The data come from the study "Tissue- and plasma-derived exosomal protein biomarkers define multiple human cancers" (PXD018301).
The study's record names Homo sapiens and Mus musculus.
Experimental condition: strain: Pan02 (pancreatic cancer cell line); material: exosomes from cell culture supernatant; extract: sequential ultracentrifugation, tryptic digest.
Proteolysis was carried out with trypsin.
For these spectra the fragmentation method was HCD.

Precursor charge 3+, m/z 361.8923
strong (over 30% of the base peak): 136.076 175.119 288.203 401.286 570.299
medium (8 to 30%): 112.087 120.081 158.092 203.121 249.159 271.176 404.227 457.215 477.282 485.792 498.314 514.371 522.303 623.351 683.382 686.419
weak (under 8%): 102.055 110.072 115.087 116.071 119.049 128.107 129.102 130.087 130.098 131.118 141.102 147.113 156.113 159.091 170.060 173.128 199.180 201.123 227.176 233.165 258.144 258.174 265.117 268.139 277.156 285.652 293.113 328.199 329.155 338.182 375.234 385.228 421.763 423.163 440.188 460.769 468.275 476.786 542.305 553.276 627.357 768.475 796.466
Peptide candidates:
- LQRGDILLR (99%)
Molecular formula: C47H86N16O13
Mass error: -0.9 ppm
Bond coverage: 7 of 8
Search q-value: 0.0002
Protein match: Prostaglandin F2 receptor negative regulator (Ptgfrn, Q9WV91)
Position in protein: 87-95
Species: Mus musculus
Measured neutral mass: 1082.655 Da
Annotation: y1 175.119; y2 288.203; y3 401.286; y4 514.371; y6 686.419; y7++ 421.763; y8++ 485.792; b5 570.299; b5++ 285.652; b6 683.382; b7 796.466; y1-NH3 158.092; y2-NH3 271.176; y8-H2O++ 476.786; y8-NH3++ 477.282; b5-NH3 553.276; a5 542.305; a7 768.475; int. IL-CO 199.180; int. IL 227.176; int. RGD 329.155; int. QRGD 457.215; immonium R-NH3 112.087